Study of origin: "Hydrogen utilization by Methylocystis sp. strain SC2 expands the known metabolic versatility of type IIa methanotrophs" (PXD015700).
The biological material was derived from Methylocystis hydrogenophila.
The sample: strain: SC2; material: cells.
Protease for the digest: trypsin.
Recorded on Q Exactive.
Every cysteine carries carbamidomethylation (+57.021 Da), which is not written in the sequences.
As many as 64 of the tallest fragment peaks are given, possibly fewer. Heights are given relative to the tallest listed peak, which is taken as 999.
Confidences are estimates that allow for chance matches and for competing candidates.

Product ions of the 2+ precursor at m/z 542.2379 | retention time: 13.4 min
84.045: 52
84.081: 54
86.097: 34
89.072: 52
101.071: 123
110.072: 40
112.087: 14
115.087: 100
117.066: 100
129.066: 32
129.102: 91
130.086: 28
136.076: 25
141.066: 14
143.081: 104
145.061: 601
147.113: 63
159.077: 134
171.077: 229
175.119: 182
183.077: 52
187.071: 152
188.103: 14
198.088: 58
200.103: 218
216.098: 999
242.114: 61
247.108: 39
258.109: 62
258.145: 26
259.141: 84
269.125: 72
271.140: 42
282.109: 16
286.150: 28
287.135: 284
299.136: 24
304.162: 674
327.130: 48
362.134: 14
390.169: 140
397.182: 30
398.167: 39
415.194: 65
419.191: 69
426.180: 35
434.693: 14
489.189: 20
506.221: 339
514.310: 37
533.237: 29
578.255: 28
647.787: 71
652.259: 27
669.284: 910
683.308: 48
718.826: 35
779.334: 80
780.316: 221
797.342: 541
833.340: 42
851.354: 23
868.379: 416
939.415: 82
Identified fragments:
  175.119 y1
  304.162 y2
  419.191 y3
  506.221 y4
  669.284 y5
  797.342 y6
  868.379 y7
  434.693 y7++
  939.415 y8
  145.061 b2
  216.098 b3
  287.135 b4
  415.194 b5
  578.255 b6
  780.316 b8
  286.150 y2-H2O
  489.189 y4-NH3
  652.259 y5-NH3
  779.334 y6-H2O
  390.169 y6-H2O++
  851.354 y7-NH3
  426.180 y7-NH3++
  198.088 b3-H2O
  269.125 b4-H2O
  397.182 b5-H2O
  398.167 b5-NH3
  117.066 a2
  188.103 a3
  259.141 a4
  533.237 precursor-H2O++
  115.087 int(AA-CO)
  129.066 int(GA)
  143.081 int(AA)
  200.103 int(AQ)
  271.140 int(AAQ)
  84.045 imm. E-H2O
  101.071 imm. Q
  112.087 imm. R-NH3
  136.076 imm. Y
Match: SGAAQYSDER
ID confidence: 99%
Calculated monoisotopic mass: 1082.4629 Da; Precursor error: -1.5 ppm; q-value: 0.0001; Observed mass: 1082.461 Da; Residues the ladder does not order: S1-G2